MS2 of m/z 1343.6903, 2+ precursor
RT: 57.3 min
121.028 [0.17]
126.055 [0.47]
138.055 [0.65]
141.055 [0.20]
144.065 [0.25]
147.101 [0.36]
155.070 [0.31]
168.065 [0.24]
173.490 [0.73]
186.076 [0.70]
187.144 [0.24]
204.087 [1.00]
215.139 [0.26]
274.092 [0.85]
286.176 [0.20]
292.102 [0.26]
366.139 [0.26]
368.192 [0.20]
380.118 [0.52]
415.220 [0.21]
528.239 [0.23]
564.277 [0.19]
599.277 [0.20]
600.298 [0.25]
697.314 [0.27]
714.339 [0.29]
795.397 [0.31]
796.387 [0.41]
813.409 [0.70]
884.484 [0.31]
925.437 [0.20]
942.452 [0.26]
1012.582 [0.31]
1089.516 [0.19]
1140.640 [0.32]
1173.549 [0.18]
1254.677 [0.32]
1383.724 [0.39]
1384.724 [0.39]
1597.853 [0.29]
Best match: TLAEGQNVEFTIENGAKGPAAANVTAL [very strong]
Mods: none | Theoretical neutral mass: 2685.3610 Da | Error: +1.9 ppm | Matched intensity: 43% | Bonds covered: 13 of 26 | Precursor neutral mass: 2685.366 Da | Order taken from the database: T1-L2, G5-Q6, T11-I12, G15-A16, G18-L27
Marked peaks:
- a2, 187.144
- b2, 215.139
- b3, 286.176
- b4, 415.220
- b6, 600.298
- b7-17, 697.314
- b7, 714.339
- b8-18, 795.397
- b8-17, 796.387
- b8, 813.409
- y10, 884.484
- b9, 942.452
- y11, 1012.582
- b10, 1089.516
- y13, 1140.640
- b11-17, 1173.549
- y14, 1254.677
- y15, 1383.724
- y15 13C, 1384.724
- y17, 1597.853

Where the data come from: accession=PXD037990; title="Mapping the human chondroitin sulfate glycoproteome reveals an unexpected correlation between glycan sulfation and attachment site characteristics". Experimental condition: organism: Homo sapiens; material: urine; clinical group: healthy; extract: strong anion exchange enriched chondroitin sulfate glycopeptides. The digestion used trypsin. These are HCD spectra acquired on Orbitrap Fusion.